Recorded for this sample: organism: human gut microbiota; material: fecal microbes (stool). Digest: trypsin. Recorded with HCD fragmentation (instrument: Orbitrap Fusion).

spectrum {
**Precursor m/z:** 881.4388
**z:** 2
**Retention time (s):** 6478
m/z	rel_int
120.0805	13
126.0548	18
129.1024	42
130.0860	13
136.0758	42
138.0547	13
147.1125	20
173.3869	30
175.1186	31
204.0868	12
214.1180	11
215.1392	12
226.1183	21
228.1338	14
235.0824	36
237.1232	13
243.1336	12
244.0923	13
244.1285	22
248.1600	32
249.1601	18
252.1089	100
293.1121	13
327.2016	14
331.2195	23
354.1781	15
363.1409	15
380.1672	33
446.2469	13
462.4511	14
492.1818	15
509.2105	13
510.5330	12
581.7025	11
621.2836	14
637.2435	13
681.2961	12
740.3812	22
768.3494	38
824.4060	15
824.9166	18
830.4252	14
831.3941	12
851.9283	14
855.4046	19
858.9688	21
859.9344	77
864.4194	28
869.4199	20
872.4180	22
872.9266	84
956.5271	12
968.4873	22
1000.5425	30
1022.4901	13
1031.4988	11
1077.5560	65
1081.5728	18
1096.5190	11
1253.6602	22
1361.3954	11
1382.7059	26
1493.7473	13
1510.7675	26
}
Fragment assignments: 147.1125 (y1), 248.1600 (y2), 855.4046 (y7), 968.4873 (y8), 1081.5728 (y9), 1253.6602 (y11), 1382.7059 (y12), 1510.7675 (y13), 824.4060 (y14^2), 252.1089 (b2), 380.1672 (b3), 509.2105 (b4), 681.2961 (b6), 129.1024 (y1-H2O), 130.0860 (y1-NH3), 1493.7473 (y13-NH3), 235.0824 (b2-NH3), 363.1409 (b3-NH3), 492.1818 (b4-NH3), 872.4180 (p-H2O^2), 872.9266 (p-NH3^2), 215.1392 (int TL), 243.1336 (int IE), 136.0758 (imm(Y))
Hits:
#1 NHQEATLIESYIDTK | firm, 99%
Modifications: none | Chemical formula: C76H120N20O28 | Calculated mass: 1760.8581 Da | Matched intensity: 46% | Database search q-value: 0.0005 | Observed mass: 1760.863 Da | Order not fixed by the main ion series: A5-T6, E9-D13